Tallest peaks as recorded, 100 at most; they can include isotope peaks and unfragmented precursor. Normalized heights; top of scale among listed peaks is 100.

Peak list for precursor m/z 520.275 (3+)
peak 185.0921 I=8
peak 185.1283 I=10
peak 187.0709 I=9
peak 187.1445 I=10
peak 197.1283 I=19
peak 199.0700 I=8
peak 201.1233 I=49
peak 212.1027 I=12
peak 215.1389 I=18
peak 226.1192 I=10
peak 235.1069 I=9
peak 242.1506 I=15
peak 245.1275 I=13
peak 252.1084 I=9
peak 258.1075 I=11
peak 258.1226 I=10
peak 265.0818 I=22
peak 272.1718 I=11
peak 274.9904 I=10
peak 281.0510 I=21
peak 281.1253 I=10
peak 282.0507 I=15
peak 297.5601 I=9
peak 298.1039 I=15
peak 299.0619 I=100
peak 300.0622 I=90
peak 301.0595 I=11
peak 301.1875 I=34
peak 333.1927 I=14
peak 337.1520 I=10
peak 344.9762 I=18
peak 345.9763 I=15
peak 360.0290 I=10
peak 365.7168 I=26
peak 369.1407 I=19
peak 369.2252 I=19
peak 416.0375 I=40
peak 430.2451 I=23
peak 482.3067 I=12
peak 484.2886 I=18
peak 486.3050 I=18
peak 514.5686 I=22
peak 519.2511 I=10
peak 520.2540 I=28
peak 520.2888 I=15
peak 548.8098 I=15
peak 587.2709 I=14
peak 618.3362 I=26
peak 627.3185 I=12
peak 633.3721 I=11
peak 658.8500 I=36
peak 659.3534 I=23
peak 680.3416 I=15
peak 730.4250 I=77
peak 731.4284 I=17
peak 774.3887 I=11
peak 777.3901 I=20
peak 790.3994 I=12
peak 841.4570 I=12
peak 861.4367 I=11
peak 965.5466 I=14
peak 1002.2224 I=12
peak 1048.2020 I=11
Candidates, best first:
* SLEEGAIEPFGKPGK - firm
Mods: none
Bond coverage: 6 of 14
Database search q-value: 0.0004
Source protein: UvrABC system protein A (uvrA1, Q8KBU3)
Location: 304-318
Neutral mass: 1557.803 Da
Order taken from the database: S1-L2, E3-A6, I7-E8, G11-K12, P13-K15
Fragment annotation: 301.19: y3; 486.31: y5; 633.37: y6; 730.43: y7; 365.72: y7^2+; 201.12: b2; 587.27: b6; 841.46: y8-H2O; 242.15: internal GAI; 258.11: internal EGA; 333.19: internal FGK; 430.25: internal PFGK; 731.43: y7 13C

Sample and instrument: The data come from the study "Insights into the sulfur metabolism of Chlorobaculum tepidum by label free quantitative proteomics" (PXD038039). The analysed material came from Chlorobaculum tepidum TLS. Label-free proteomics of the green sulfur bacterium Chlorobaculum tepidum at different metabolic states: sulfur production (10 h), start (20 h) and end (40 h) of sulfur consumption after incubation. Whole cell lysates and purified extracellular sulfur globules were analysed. Sample conditions: material: whole cell lysate; time: 40 hours post incubation. Proteolytic enzyme: trypsin. Peptide fragmentation: HCD.